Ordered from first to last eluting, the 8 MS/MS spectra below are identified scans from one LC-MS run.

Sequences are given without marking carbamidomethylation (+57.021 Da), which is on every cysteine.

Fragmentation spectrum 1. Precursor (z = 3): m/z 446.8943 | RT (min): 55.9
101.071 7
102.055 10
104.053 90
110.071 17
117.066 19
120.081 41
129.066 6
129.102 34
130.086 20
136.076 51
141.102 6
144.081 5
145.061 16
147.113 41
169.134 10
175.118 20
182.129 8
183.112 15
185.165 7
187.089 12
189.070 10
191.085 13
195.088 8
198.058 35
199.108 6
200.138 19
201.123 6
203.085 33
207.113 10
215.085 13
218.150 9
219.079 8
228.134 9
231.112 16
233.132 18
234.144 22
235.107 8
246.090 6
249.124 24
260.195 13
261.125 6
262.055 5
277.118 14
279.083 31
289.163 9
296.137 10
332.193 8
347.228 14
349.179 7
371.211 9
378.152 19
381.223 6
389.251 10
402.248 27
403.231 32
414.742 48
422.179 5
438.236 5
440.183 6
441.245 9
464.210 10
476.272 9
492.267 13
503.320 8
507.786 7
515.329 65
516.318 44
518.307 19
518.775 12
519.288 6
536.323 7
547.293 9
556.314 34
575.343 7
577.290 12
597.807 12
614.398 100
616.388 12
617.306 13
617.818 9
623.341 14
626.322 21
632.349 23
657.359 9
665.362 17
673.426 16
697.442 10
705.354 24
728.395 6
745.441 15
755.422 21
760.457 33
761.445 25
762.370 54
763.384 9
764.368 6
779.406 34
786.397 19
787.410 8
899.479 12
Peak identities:
136.076  imm Y
147.113  y1
120.081  imm F
129.102  y1-H2O
234.144  y2
626.322  y11++
130.086  y1-NH3
117.066  a2
786.397  y6
110.071  imm H
145.061  b2
347.228  y3
623.341  y5
597.807  y10++
899.479  y7
518.775  y8++
102.055  imm E
296.137  int TGH
547.293  y9++
476.272  y4
441.245  y7-H2O++
440.183  b5
422.179  b5-H2O
Suggested sequence: SGTGHLYFELSK
Posterior probability: 99%

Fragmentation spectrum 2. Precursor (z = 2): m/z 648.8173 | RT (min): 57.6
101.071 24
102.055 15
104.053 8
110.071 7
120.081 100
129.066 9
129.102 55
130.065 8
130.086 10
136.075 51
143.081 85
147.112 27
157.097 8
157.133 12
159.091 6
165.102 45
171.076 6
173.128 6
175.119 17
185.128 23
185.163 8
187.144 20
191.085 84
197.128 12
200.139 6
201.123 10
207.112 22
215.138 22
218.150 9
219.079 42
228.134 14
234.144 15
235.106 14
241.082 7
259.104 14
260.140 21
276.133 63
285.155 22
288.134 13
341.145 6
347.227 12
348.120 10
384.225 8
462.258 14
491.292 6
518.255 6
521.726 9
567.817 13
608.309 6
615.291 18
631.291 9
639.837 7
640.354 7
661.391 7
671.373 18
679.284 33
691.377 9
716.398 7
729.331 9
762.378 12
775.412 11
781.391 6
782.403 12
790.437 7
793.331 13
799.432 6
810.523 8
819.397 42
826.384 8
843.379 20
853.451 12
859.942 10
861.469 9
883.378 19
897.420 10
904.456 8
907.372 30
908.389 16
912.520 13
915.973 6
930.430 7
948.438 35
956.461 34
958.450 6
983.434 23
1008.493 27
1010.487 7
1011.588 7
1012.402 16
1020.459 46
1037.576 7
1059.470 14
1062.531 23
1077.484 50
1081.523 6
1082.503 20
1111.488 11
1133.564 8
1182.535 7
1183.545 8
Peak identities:
129.102  y1-H2O
136.075  imm Y
147.112  y1
1062.531  y10
207.112  a2
102.055  imm E
235.106  b2
775.412  y7
130.086  y1-NH3
1133.564  y11
904.456  y8
Suggested sequence: YAGTELEVEGTK
Posterior probability: 90%
Likely interfering peptide: SMEEGNWDLSK, charge 2, m/z 648.28; its peaks: b2 219.079, y2 234.144, y3 347.227, b3 348.120, y6 762.378, y7 819.397, y8 948.438, y9 1077.484

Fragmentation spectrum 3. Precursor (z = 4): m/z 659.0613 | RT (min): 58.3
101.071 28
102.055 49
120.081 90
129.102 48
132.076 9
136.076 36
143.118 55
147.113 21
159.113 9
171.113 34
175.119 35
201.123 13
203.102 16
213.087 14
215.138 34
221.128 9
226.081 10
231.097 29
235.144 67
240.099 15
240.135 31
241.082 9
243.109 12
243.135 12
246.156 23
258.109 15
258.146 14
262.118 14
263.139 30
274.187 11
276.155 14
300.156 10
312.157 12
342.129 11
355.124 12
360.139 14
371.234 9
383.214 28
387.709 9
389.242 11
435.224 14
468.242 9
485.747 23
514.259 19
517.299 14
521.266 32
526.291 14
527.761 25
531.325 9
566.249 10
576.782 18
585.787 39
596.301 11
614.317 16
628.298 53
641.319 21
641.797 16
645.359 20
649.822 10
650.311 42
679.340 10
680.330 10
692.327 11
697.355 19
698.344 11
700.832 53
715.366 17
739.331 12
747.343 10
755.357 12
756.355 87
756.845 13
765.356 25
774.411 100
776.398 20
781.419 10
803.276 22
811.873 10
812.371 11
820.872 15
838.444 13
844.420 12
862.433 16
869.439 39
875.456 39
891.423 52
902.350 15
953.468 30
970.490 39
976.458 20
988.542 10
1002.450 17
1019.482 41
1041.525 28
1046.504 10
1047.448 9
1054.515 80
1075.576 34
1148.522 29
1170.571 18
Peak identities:
120.081  imm F
756.355  y6
700.832  y12++
628.298  y5
102.055  a1
650.311  y11++
585.787  y10++
970.490  y8
869.439  y7
175.119  y1
215.138  int TL
521.266  y9++
240.135  b2-H2O
953.468  y8-NH3
231.097  int ET
383.214  y3
1041.525  y9
101.071  imm Q
765.356  y13++
485.747  y8++
246.156  y2
697.355  b6-H2O
514.259  y4
1170.571  y10
576.782  y10-H2O++
715.366  b6
862.433  b7
203.102  int ET-CO
641.797  y11-NH3++
614.317  b5
820.872  y14-NH3++
258.109  int QE
240.099  int QE-H2O
213.087  int ET-H2O
435.224  y7++
360.139  int ETE
258.146  b2
262.118  int FN
756.845  y13-NH3++
739.331  y6-NH3
844.420  b7-H2O
243.135  b4++
243.109  int NQ
692.327  y12-NH3++
596.301  b5-H2O
698.344  b6-NH3
342.129  int ETE-H2O
468.242  b4-NH3
371.234  b3
Suggested sequence: EKLNETFNQETEEATLQNMHAR
Posterior probability: 99%
Likely interfering peptide: GLEQDMQQIEK, charge 2, m/z 659.82; its peaks: y1 147.113, b2 171.113, y2 276.155, b3 300.156, y3 389.242, y4 517.299, y5 645.359, y6 776.398, y7 891.423, y8 1019.482, y9 1148.522

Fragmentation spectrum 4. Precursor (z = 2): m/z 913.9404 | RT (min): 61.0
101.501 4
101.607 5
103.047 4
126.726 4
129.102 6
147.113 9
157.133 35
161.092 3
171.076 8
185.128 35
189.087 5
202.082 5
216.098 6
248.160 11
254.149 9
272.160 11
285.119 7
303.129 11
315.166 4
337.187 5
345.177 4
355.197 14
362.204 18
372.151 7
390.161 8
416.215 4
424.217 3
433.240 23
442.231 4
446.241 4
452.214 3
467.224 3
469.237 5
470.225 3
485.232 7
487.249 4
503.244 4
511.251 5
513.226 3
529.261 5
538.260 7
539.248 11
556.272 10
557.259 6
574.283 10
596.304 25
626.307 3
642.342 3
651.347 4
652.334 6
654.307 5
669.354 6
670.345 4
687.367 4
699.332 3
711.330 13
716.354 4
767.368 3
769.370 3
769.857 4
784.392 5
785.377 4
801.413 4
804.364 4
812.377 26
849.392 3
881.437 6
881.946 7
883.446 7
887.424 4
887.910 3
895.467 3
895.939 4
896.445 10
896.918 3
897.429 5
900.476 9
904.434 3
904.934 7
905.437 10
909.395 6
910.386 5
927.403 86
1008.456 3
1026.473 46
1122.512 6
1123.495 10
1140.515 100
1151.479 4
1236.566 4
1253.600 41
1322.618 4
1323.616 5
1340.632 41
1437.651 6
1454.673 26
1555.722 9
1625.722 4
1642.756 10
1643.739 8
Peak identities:
1140.515  y10
927.403  y8
1026.473  y9
1340.632  y12
1253.600  y11
157.133  a2
185.128  b2
812.377  y7
1454.673  y13
596.304  y5
433.240  y4
362.204  y3
355.197  b4-H2O
711.330  y6
303.129  int STN
272.160  b3
248.160  y2
1123.495  y10-NH3
1642.756  y15
574.283  b6
556.272  b6-H2O
905.437  p-H2O++ isotope
1555.722  y14
254.149  b3-H2O
147.113  y1
900.476  b9
390.161  int STNS
171.076  int ST-H2O
883.446  b9-NH3
904.934  p-H2O++
285.119  int STN-H2O
1437.651  y13-NH3
216.098  int TN
557.259  b6-NH3
1122.512  y10-H2O
129.102  y1-H2O
669.354  b7-H2O
909.395  y8-H2O
189.087  int ST
202.082  int NS
910.386  y8-NH3
1323.616  y12-NH3
469.237  b5-H2O
487.249  b5
687.367  b7
801.413  b8
1322.618  y12-H2O
670.345  b7-NH3
1236.566  y11-NH3
345.177  y3-NH3
1625.722  y15-NH3
416.215  y4-NH3
442.231  int LNVD
315.166  int NSL
769.857  y14-NH3++
470.225  b5-NH3
1008.456  y9-H2O
161.092  int ST-CO
Suggested sequence: ALSTNSLNVDTDYANTK
Posterior probability: 99%

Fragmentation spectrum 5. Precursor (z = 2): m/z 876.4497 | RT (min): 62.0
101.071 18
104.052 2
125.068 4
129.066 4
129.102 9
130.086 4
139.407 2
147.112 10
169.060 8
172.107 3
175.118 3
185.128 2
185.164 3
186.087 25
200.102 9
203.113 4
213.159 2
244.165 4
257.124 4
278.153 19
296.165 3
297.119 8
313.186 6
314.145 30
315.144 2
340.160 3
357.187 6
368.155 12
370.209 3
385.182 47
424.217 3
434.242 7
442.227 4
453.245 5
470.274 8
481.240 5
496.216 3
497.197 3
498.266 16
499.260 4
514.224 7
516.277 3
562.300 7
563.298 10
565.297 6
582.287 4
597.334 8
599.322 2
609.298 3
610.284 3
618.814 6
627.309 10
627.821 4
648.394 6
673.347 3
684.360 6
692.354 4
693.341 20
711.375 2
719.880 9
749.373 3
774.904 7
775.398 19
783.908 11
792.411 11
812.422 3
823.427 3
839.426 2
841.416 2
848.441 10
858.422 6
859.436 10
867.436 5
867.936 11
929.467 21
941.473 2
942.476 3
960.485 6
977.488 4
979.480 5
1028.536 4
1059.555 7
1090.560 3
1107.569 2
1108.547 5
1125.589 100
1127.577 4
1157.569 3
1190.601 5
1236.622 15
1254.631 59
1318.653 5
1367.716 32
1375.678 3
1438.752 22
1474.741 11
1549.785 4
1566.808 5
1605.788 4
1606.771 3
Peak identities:
1125.589  y10
1254.631  y11
385.182  b4
1367.716  y12
314.145  b3
186.087  b2
1438.752  y13
929.467  y8
693.341  y6
278.153  y2
101.071  imm Q
498.266  b5
1236.622  y11-H2O
368.155  b4-NH3
792.411  y7
1474.741  b14
867.936  p-NH3++
783.908  y14++
147.112  y1
563.298  y10++
627.309  b6
200.102  int QA
719.880  y13++
129.102  y1-H2O
297.119  b3-NH3
169.060  b2-NH3
470.274  a5
1059.555  b10
434.242  y4
562.300  y5
774.904  y14-H2O++
618.814  y11-H2O++
313.186  int QAI
357.187  a4
684.360  y12++
960.485  b9
481.240  b5-NH3
1318.653  b12
1566.808  y14
867.436  p-H2O++
1190.601  b11
257.124  int QQ
692.354  int PVHVMQ
442.227  int QAIE
1549.785  y14-NH3
627.821  y11++
130.086  y1-NH3
1605.788  b15
1028.536  y9
610.284  b6-NH3
823.427  b8
942.476  b9-H2O
1375.678  b13
609.298  b6-H2O
172.107  int QA-CO
104.052  imm M
839.426  y15-NH3++
185.128  int AI
Suggested sequence: GQQAIEPVHVMQGVMK
Posterior probability: 99%

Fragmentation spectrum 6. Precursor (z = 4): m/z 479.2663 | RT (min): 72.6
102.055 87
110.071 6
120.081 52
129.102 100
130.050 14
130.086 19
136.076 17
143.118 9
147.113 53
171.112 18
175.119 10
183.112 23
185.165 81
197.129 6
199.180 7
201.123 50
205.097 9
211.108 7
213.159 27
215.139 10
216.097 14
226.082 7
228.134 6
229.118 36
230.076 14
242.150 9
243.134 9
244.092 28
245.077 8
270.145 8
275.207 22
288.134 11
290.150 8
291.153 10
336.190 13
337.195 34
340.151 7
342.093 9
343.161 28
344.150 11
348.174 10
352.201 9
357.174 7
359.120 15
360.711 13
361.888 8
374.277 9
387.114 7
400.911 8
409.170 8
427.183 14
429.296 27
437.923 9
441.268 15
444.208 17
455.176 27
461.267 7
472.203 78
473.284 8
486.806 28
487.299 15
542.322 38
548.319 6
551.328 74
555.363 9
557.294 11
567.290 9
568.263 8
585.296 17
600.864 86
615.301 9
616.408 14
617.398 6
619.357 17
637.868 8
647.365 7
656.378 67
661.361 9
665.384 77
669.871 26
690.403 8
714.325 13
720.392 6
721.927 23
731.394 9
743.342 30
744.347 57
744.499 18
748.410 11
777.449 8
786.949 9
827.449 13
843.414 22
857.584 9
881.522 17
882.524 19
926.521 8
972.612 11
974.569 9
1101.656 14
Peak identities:
129.102  y1-H2O
102.055  imm E
600.864  y10++
185.165  int LV-CO
472.203  b4
665.384  y11++
551.328  y9++
656.378  y11-H2O++
147.113  y1
201.123  a2
542.322  y9-H2O++
229.118  b2
486.806  y8++
343.161  b3
244.092  int NE
213.159  int LV
455.176  b4-NH3
429.296  y7++
721.927  y12++
275.207  y2
130.086  y1-NH3
744.499  y6
444.208  a4
359.120  int DNE
230.076  int DN
1101.656  y9
216.097  int NE-CO
616.408  y5
714.325  b6
972.612  y8
215.139  int EL-CO
857.584  y7
243.134  int EL
374.277  y3
777.449  y13-H2O++
245.077  int ED
568.263  b5-NH3
400.911  y10+++
357.174  int NEL
211.108  b2-H2O
226.082  int NE-H2O
Suggested sequence: LDNELEVEDLKELVKK
Posterior probability: 99%

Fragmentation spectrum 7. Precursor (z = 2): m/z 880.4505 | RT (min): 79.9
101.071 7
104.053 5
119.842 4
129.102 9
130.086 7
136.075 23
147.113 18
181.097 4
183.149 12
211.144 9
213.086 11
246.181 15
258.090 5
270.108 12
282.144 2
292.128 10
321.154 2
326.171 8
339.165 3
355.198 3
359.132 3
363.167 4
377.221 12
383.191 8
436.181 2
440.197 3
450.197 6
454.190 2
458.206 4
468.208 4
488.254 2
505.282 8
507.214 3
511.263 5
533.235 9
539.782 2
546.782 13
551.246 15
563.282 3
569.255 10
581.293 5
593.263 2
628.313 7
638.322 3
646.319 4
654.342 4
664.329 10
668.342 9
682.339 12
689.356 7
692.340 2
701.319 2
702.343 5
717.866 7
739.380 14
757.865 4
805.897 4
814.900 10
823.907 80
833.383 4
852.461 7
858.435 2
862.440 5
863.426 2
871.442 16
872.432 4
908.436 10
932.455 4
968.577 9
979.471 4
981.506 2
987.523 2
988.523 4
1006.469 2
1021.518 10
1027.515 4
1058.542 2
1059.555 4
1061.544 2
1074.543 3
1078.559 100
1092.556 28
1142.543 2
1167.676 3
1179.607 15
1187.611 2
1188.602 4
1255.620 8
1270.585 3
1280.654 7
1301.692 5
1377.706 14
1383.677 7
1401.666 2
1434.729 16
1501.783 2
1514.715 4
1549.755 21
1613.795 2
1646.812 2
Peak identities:
1078.559  y9
823.907  y15++
1092.556  b11
136.075  imm Y
1549.755  y14
147.113  y1
1434.729  y13
871.442  p-H2O++
1179.607  y10
246.181  y2
1377.706  y12
739.380  y6
183.149  a2
377.221  y3
270.108  int PDG
682.339  b7
213.086  int PD
569.255  int PDGPTT
664.329  b7-H2O
814.900  y15-H2O++
1021.518  b10
908.436  b9
292.128  int YQ
668.342  y5
211.144  b2
129.102  y1-H2O
383.191  b4
505.282  y4
1255.620  b12
326.171  b3
1383.677  b13
689.356  y12++
130.086  y1-NH3
101.071  imm Q
717.866  y13++
852.461  y7
1280.654  y11
104.053  imm M
702.343  int PEIAYQ
581.293  b6
1514.715  b14
468.208  int PDGPT
654.342  a7
363.167  int AYQ
1074.543  b11-H2O
563.282  b6-H2O
355.198  a4
981.506  y8
1646.812  y15
539.782  y9++
1613.795  b15
488.254  y4-NH3
Suggested sequence: IPDGPTTPEIAYQMVK
Posterior probability: 99%

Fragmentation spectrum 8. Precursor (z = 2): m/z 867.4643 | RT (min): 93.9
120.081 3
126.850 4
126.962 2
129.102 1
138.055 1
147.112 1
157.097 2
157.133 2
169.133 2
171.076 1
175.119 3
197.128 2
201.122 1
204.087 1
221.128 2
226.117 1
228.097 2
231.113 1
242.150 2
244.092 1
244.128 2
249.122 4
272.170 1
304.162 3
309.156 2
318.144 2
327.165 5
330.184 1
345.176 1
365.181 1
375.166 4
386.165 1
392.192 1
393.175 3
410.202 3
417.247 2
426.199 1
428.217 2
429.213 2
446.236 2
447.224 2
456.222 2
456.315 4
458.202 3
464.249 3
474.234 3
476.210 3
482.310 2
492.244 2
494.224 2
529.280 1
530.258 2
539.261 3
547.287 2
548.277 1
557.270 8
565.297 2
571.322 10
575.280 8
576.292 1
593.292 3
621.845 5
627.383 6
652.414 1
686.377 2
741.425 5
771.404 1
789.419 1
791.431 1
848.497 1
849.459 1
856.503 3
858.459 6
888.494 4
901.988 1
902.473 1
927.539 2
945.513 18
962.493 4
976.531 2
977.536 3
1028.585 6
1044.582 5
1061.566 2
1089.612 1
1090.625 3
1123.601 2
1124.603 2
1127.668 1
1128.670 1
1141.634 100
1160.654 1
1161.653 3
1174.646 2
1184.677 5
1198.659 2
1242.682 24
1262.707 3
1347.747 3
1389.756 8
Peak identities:
1141.634  y10
1242.682  y11
945.513  y8
571.322  y10++
575.280  b6-H2O
1389.756  y12
627.383  y5
858.459  p-H2O++
741.425  y6
621.845  y11++
327.165  b4-H2O
1044.582  y9
888.494  y7
249.122  int TF
593.292  b6
464.249  a5
304.162  y2
393.175  int GSTF
474.234  b5-H2O
120.081  imm F
175.119  y1
565.297  a6
492.244  b5
1124.603  y10-NH3
157.097  b2
417.247  y3
244.128  b3
221.128  int TF-CO
447.224  int TFTP
197.128  int PV
686.377  y12-H2O++
169.133  int PV-CO
345.176  b4
771.404  b8-H2O
129.102  a2
226.117  b3-H2O
789.419  b8
231.113  int TF-H2O
Suggested sequence: VGSTFTPVGFNPILER
Posterior probability: 99%
Likely interfering peptide: STLSAVLVGNPAFEVTK, charge 2, m/z 866.98; its peaks: y1 147.112, y7 791.431, y9 962.493, y10 1061.566, y11 1174.646

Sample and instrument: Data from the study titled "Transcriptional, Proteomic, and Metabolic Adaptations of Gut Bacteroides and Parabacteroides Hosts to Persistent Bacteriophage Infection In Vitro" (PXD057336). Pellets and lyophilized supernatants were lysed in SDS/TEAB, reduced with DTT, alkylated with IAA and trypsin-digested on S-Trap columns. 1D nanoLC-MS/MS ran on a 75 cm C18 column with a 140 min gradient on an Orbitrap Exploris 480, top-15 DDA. Cleavage enzyme: trypsin. The mass spectrometer used was Orbitrap Exploris 480, with HCD as the fragmentation method.